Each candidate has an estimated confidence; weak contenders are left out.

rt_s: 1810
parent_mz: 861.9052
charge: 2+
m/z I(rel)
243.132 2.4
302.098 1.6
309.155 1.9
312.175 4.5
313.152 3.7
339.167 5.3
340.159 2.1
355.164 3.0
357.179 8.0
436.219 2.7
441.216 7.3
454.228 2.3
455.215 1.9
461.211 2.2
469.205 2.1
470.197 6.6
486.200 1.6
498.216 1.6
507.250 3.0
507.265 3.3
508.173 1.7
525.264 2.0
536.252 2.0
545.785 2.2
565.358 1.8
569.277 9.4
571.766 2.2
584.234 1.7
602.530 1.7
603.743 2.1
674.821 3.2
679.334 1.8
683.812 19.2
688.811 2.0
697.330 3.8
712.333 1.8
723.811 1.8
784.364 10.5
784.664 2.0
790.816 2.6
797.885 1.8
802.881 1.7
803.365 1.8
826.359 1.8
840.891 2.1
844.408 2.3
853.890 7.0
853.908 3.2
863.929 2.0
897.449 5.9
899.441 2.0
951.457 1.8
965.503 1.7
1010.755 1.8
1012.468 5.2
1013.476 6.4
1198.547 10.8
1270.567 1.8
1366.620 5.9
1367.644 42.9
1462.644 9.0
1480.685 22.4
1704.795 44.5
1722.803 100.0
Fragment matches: parent 1722.803; y13 1480.685; y12++ 683.812; y10 1198.547; y6 784.364; y4 569.277; y13-H2O 1462.644; b3 357.179; y3 441.216; y8 isotope 1013.476; y7 897.449; y12 1366.620; b3-H2O 339.167; y8 1012.468; y2 312.175; y5 697.330; y12-H2O++ 674.821; b5-H2O 507.250; b4-H2O 436.219; b2 243.132; b4 454.228; int(NPAG) 340.159; b5 525.264; b8 826.359; y5-H2O 679.334; int(GED) 302.098
Best match: EINPAGEDLSQQEHR
Estimated confidence: 99%
Alternative assignments: none in contention
Precursor error: -0.6 ppm
Explained intensity: 60%
Bonds covered: 11 of 14
Protein: Probable coniferyl aldehyde dehydrogenase (calB, Q9A777)
Protein positions: 325-339
Observed mass: 1721.796 Da
Termini: one end was not made by the enzyme
Residues whose order the peaks leave open: E1-I2, G6-E7, H14-R15

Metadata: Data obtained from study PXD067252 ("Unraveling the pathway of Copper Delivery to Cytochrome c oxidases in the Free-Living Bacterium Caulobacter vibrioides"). The biological source of the sample is Caulobacter vibrioides NA1000. Sample details: strain: NA1000; material: whole cells. Cleaved with trypsin. The instrument in this experiment was timsTOF Pro.